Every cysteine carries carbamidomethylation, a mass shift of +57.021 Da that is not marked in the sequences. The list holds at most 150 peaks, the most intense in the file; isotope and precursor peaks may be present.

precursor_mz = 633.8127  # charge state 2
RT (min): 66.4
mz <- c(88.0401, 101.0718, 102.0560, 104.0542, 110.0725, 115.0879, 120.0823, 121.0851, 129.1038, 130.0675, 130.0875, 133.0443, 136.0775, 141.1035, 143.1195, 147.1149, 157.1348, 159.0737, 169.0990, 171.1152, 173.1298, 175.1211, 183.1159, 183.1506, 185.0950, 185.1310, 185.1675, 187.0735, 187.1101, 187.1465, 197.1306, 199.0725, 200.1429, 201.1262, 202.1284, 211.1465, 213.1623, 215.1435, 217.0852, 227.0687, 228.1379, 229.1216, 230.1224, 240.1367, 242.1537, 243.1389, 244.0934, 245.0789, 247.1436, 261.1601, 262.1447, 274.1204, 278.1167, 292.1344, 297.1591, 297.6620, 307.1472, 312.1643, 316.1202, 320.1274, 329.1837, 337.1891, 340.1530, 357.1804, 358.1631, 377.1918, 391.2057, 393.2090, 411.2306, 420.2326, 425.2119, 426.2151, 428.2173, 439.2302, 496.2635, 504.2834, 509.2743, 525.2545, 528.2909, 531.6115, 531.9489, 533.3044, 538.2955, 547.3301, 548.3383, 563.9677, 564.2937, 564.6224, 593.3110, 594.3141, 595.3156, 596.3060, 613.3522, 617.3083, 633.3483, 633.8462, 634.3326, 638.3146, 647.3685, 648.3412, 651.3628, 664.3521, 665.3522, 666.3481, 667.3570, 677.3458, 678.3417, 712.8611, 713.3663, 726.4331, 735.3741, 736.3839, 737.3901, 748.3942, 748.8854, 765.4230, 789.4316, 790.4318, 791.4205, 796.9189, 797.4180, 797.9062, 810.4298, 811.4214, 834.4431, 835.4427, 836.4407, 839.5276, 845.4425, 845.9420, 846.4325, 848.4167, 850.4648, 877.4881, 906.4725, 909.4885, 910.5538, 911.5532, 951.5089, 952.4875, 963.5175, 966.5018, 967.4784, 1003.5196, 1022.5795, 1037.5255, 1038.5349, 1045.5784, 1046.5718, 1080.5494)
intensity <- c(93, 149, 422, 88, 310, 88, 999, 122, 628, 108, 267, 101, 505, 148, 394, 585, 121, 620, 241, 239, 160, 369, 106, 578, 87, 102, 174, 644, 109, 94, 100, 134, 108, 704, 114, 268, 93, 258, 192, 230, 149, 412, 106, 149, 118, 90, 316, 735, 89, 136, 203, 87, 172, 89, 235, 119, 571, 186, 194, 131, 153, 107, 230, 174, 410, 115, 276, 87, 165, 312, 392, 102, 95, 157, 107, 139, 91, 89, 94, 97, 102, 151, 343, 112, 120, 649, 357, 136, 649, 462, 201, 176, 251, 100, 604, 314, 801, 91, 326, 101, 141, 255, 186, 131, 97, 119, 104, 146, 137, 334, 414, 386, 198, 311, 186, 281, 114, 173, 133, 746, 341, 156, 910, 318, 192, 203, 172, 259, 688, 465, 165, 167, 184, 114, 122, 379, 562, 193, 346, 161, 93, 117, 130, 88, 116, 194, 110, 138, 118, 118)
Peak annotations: {"147.1149": "y1 +K", "262.1447": "y2 +D", "425.2119": "y3 +Y", "538.2955": "y4 +L", "765.4230": "y6 +NI", "951.5089": "y7 +W", "1080.5494": "y8 +E", "187.0735": "b2 +DA", "316.1202": "b3 +E", "129.1038": "y1-H2O", "130.0875": "y1-NH3", "748.3942": "y6-NH3", "88.0401": "a1", "102.0560": "imm E", "136.0775": "imm Y", "426.2151": "y3 M+1"}
Match: DAEWNILYDK [probable, 95%]
Modifications: none | Bonds covered: 7 of 9 | Protein match: T-complex protein 1 subunit eta (CCT7, Q99832) | Peptide ends: one end was not made by the enzyme

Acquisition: The sample was prepared from Homo sapiens. Sample conditions: strain: HK-2; material: cells; treatment: sodium oxalate. Proteolysis was carried out with trypsin. For these measurements the instrument was Q Exactive and fragmentation was done by HCD.